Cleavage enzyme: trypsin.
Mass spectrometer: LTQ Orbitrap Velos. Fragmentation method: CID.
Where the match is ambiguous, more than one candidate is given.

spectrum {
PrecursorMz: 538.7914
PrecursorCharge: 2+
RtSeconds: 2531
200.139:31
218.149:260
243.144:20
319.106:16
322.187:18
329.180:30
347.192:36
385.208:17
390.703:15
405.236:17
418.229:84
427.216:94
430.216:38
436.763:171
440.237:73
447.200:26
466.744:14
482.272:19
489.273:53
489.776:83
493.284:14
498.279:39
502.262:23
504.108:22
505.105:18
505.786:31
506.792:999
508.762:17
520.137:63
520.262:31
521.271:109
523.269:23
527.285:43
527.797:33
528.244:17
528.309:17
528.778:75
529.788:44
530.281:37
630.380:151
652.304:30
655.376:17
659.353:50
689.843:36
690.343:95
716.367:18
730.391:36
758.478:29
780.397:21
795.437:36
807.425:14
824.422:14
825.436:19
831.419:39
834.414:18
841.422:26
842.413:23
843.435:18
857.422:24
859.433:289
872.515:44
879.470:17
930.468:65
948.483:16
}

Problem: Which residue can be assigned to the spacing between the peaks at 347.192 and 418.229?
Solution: The gap equals 71.037 and corresponds to alanine (A), which has a residue mass of 71.037.

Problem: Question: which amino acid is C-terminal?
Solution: K (lysine).

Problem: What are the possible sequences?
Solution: GM(+15.99)NKVLAEAK
Match confidence: 99%

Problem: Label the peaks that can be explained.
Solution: y(2)-18 (200.139) | y(2) (218.149) | b(3) (319.106) | y(3)-18 (329.180) | y(3) (347.192) | internal LAEA (385.208) | y(4) (418.229) | b(8)(2+) (430.216) | y(8)(2+) (436.763) | b(4) (447.200) | b(5)-64 (482.272) | precursor-64(2+) (506.792) | precursor-18(2+) (529.788) | precursor-17(2+) (530.281) | y(6) (630.380) | b(6) (659.353) | b(7) (730.391) | y(7) (758.478) | b(8)-64 (795.437) | b(8)-18 (841.422) | b(8)-17 (842.413) | b(8) (859.433) | y(8) (872.515) | b(9) (930.468)

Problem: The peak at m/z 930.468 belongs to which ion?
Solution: mz=930.468; ion=b(9); description=the first 9 residues (GMNKVLAEA), charge 1+

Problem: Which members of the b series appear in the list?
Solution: b3, b4, b6, b7, b8 and b9.

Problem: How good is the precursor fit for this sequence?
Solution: Using the theoretical m/z of 538.7921, one obtains an error of -1.2 ppm.